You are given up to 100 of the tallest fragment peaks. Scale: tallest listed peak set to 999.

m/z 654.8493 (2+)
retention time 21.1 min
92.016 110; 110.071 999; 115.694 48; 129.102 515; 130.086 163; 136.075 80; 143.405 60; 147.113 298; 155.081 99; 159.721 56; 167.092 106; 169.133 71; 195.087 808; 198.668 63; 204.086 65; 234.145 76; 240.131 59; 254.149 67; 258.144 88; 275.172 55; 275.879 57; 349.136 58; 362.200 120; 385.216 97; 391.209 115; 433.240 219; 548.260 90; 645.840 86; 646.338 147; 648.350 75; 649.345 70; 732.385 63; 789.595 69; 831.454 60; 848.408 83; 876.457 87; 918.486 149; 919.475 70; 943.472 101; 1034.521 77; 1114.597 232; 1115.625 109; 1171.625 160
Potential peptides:
  HGPVSVAIDASQK, near certain, 99%
Modifications: none
Elemental formula: C56H93N17O19
Precursor error: +0.5 ppm
Explained intensity: 78%
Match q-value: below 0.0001
Source protein: Cysteine protease XCP1 (LOC103506722, A0A3Q0IMI5)
Residues whose order the peaks leave open: P3-V4
Ion assignments:
147.113 → y1
275.172 → y2
362.200 → y3
433.240 → y4
548.260 → y5
732.385 → y7
831.454 → y8
918.486 → y9
1114.597 → y11
1171.625 → y12
195.087 → b2
391.209 → b4
648.350 → b7
876.457 → b9
1034.521 → b11
129.102 → y1-H2O
130.086 → y1-NH3
258.144 → y2-NH3
167.092 → a2
645.840 → prec-H2O++
646.338 → prec-NH3++
155.081 → int. GP
254.149 → int. GPV
110.071 → imm H

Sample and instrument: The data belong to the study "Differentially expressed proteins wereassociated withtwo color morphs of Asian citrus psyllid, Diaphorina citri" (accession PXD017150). Organism of origin: Diaphorina citri. Peptides were produced with trypsin as the protease. Mass spectrometer used: Q Exactive.